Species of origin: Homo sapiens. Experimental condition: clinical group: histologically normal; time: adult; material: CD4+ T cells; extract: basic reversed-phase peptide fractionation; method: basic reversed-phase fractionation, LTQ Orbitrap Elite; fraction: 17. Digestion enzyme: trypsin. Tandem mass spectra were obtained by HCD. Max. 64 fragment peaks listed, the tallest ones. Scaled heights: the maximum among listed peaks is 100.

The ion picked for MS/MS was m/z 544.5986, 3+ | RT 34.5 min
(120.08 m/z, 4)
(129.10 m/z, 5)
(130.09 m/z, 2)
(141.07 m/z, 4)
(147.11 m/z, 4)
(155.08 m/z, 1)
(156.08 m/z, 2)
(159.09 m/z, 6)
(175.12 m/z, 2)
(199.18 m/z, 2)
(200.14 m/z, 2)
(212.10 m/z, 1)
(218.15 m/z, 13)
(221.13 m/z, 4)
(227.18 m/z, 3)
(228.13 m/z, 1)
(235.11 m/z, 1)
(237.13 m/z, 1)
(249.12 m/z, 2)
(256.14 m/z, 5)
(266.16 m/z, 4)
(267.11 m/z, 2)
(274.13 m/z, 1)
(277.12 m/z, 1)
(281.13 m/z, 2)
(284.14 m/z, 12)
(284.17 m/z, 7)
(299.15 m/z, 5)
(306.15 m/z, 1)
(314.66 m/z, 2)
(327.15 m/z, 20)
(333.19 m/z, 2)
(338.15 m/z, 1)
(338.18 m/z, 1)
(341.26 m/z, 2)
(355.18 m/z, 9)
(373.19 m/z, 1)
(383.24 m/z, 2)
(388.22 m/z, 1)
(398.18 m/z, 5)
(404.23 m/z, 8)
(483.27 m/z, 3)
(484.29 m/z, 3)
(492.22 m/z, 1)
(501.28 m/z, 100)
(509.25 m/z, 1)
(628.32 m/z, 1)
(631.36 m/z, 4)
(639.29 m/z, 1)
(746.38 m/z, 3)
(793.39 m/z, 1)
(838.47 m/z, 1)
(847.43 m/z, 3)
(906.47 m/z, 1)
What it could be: {"(+43.01)-KHEAFETDFTVHK": "90%"}
PTMs: carbamylation on the N-terminus | Formula: C73H106N20O23 | Matched intensity: 16% | Protein match: Spectrin alpha chain, non-erythrocytic 1 (SPTAN1, Q13813) | Residues: 1911-1923 | Protein's organism: Homo sapiens | Neutral mass: 1630.774 Da
Peaks accounted for:
  120.08 F immonium
  129.10 y1-H2O
  130.09 y1-NH3
  147.11 y1
  266.16 y2-H2O
  284.17 y2
  383.24 y3
  484.29 y4
  492.22 b4-NH3
  509.25 b4
  631.36 y5
  639.29 b5-NH3
  746.38 y6
  847.43 y7